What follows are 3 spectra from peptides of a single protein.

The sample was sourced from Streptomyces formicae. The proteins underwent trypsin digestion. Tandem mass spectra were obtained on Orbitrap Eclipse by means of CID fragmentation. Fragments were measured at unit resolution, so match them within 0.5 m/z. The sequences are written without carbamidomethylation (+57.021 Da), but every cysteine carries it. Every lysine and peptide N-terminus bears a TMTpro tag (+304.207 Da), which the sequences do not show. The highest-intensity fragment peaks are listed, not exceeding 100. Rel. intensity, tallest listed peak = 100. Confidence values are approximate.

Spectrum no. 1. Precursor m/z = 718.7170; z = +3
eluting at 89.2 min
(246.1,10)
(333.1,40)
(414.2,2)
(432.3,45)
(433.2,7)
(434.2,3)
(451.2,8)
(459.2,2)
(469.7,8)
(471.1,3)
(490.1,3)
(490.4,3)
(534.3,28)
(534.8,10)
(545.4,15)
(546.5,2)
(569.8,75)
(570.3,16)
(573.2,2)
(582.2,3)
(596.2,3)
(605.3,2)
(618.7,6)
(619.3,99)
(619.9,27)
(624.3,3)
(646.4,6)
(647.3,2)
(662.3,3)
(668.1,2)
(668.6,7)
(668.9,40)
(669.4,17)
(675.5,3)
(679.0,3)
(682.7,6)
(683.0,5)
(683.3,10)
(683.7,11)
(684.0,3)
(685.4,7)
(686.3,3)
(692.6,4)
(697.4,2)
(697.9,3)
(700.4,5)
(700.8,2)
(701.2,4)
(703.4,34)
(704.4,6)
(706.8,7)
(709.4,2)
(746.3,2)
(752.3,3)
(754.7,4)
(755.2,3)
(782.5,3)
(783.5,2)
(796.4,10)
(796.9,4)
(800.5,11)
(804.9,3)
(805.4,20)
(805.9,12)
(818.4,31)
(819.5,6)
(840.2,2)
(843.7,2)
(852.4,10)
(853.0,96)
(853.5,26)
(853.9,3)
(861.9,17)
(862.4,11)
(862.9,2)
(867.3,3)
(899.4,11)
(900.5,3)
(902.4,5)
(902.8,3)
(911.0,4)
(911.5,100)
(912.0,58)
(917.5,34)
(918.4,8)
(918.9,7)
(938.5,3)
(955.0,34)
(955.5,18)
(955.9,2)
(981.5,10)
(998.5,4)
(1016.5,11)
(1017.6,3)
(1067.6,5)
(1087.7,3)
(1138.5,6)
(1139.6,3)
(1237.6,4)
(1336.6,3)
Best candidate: ATFQDAEAVVDGTLVSAR, 0.99
Annotated peaks: 911.5 -> b15++, 619.3 -> b9++, 853.0 -> b14-H2O++, 569.8 -> b8++, 432.3 -> y4+, 333.1 -> y3+, 668.9 -> b10++, 917.5 -> y9+, 955.0 -> b16++, 703.4 -> y7+, 818.4 -> y8+, 534.3 -> b7++, 805.4 -> b13++, 861.9 -> b14++, 545.4 -> y5+, 1016.5 -> y10+, 800.5 -> y8-H2O+, 981.5 -> b17-H2O++, 796.4 -> b13-H2O++, 246.1 -> y2+, 918.4 -> y9+ 13C, 433.2 -> y4+ 13C, 685.4 -> y7-H2O+, 704.4 -> y7+ 13C, 646.4 -> y6+, 1138.5 -> b8+, 819.5 -> y8+ 13C, 1067.6 -> b7+, 1237.6 -> b9+, 686.3 -> y7-H2O+ 13C, 1087.7 -> y11+, 752.3 -> b4+, 1139.6 -> b8+ 13C, 938.5 -> b6+, 1017.6 -> y10+ 13C, 647.3 -> y6+ 13C, 546.5 -> y5+ 13C

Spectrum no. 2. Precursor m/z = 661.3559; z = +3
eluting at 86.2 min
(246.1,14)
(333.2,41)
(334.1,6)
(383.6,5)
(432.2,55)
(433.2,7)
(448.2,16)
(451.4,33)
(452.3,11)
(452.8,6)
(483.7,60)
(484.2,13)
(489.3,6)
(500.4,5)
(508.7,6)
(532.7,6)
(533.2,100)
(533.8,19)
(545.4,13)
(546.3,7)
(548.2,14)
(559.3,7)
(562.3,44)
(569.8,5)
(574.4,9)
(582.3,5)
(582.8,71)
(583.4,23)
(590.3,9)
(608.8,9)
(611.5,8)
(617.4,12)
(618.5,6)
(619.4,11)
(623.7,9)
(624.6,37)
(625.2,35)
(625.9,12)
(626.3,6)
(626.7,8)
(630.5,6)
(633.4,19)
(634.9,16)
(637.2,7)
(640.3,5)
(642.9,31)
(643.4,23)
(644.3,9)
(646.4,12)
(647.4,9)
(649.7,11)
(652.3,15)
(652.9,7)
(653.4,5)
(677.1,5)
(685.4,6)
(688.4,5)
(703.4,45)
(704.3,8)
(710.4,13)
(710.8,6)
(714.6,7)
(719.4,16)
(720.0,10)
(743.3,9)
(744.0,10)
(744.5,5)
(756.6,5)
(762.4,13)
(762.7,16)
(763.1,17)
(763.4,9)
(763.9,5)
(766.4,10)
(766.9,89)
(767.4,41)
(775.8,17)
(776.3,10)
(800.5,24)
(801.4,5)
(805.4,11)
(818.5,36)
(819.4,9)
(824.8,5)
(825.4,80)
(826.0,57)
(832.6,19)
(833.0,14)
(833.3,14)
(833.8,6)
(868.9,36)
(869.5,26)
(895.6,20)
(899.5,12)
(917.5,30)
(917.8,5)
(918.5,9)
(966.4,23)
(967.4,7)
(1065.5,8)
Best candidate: FQDAEAVVDGTLVSAR, 0.99
Annotated peaks: 766.9 -> b12-H2O++, 825.4 -> b13++, 582.8 -> b8++, 432.2 -> y4+, 703.4 -> y7+, 562.3 -> b2-H2O+, 333.2 -> y3+, 868.9 -> b14++, 818.5 -> y8+, 917.5 -> y9+, 966.4 -> b6+, 895.6 -> b15-H2O++ or b5+, 775.8 -> b12++, 719.4 -> b11++, 246.1 -> y2+, 710.4 -> b11-H2O++, 545.4 -> y5+, 646.4 -> y6+, 766.4 -> b4+, 819.4 -> y8+ 13C, 608.8 -> y12++, 704.3 -> y7+ 13C, 1065.5 -> b7+, 433.2 -> y4+ 13C, 967.4 -> b6+ 13C, 508.7 -> y10++, 685.4 -> y7-H2O+, 640.3 -> b9++

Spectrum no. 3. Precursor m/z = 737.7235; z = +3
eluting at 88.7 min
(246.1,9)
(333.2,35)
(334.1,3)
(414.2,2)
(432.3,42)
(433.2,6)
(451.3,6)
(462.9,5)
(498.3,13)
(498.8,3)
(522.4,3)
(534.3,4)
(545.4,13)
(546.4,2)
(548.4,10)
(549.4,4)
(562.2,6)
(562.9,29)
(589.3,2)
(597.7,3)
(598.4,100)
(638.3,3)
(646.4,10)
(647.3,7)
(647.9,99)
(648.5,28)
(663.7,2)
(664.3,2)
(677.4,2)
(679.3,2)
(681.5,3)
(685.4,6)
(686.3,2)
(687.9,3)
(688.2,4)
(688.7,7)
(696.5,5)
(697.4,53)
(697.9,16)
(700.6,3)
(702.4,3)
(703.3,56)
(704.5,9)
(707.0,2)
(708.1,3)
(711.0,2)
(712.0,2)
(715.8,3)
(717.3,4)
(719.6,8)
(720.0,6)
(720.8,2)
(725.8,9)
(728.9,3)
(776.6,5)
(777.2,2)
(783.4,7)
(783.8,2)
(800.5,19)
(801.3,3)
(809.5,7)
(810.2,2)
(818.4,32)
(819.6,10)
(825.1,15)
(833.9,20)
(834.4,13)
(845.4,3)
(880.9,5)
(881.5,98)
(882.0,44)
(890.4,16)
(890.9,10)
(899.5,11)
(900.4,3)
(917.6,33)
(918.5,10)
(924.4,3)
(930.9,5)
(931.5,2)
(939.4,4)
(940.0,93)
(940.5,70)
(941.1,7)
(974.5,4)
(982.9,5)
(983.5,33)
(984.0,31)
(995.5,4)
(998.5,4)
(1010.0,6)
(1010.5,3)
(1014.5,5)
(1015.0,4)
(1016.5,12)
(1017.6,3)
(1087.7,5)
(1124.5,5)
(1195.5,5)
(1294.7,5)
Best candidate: GATFQDAEAVVDGTLVSAR, 0.99
Annotated peaks: 598.4 -> b9++, 647.9 -> b10++, 940.0 -> b16++, 703.3 -> y7+, 697.4 -> b11++, 432.3 -> y4+, 333.2 -> y3+, 983.5 -> b17++, 917.6 -> y9+, 818.4 -> y8+, 562.9 -> b8++, 833.9 -> b14++, 800.5 -> y8-H2O+, 825.1 -> b14-H2O++, 498.3 -> b7++, 545.4 -> y5+, 1016.5 -> y10+, 899.5 -> y9-H2O+, 646.4 -> y6+, 890.9 -> b15++, 819.6 -> y8+ 13C, 918.5 -> y9+ 13C, 704.5 -> y7+ 13C, 246.1 -> y2+, 783.4 -> b13++, 809.5 -> b5+, 685.4 -> y7-H2O+, 1124.5 -> b8+, 1087.7 -> y11+, 1294.7 -> b10+, 1195.5 -> b9+, 995.5 -> b7+, 534.3 -> b3+, 1017.6 -> y10+ 13C, 801.3 -> y8-H2O+ 13C, 681.5 -> b4+, 900.4 -> y9-H2O+ 13C, 924.4 -> b6+, 414.2 -> y4-H2O+, 686.3 -> y7-H2O+ 13C, 546.4 -> y5+ 13C

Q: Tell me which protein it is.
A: ThiJ/PfpI family protein (KY5_3164, A0A291Q977).

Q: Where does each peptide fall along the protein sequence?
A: GATFQDAEAVVDGTLVSAR (147-165), ATFQDAEAVVDGTLVSAR (148-165), FQDAEAVVDGTLVSAR (150-165).

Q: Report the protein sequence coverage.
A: In residues: 19 of 188, or 10%.